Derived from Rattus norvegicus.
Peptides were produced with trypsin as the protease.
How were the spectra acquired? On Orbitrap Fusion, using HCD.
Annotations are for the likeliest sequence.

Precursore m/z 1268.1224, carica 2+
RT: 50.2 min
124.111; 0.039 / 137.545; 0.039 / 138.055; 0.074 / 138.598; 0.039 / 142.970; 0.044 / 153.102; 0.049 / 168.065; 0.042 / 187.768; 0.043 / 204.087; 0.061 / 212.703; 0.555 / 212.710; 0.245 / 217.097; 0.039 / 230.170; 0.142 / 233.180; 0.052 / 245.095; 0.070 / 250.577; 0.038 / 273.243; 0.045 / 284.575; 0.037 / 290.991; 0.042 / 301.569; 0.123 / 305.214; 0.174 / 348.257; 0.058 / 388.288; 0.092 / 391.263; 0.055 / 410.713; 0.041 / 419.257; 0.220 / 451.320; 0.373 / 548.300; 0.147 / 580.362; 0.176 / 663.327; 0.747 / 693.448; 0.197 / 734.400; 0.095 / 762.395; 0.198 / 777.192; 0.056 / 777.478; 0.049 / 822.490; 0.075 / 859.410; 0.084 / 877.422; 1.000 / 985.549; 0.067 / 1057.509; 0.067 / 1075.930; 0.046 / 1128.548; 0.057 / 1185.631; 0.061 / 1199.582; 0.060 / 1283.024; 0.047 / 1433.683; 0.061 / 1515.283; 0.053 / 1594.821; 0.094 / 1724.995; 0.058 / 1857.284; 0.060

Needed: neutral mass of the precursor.
2534.230 Da, i.e. (m/z − 1.00728) × 2.

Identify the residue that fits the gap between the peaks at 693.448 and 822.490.
Measured gap 129.042 versus residue mass 129.043: a match to glutamate (E).

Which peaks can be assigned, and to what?
y1 +K[+304.2071] at 451.320, y2 +E at 580.362, y3 +L at 693.448, y4 +E at 822.490, y5 +Y at 985.549, y7 +AE at 1185.631, b1 +[+304.2071]-N at 419.257, b2 +E at 548.300, b3 +D at 663.327, b4 +V at 762.395, b5 +D at 877.422, y12-CH4SO at 1594.821, b5-H2O at 859.410, b7-CH4SO at 1057.509, b8-CH4SO at 1128.548, b9-CH4SO at 1199.582, a1 at 391.263, a4 at 734.400, int(PM[+15.9949]) at 245.095, whole tag at 305.214

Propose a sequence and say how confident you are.
[+304.2071]-NEDVDPM[+15.9949]AASAEYELEK[+304.2071]
Match probability: 0.99
Next best: n/a

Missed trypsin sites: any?
No site was missed.

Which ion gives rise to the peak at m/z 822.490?
It is y4 at m/z 822.490: the last 4 residues (ELEK), charge 1+.

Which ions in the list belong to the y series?
y1, y2, y3, y4, y5 and y7.

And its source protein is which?
Neurabin-2 (Ppp1r9b, O35274), residues 471 to 487.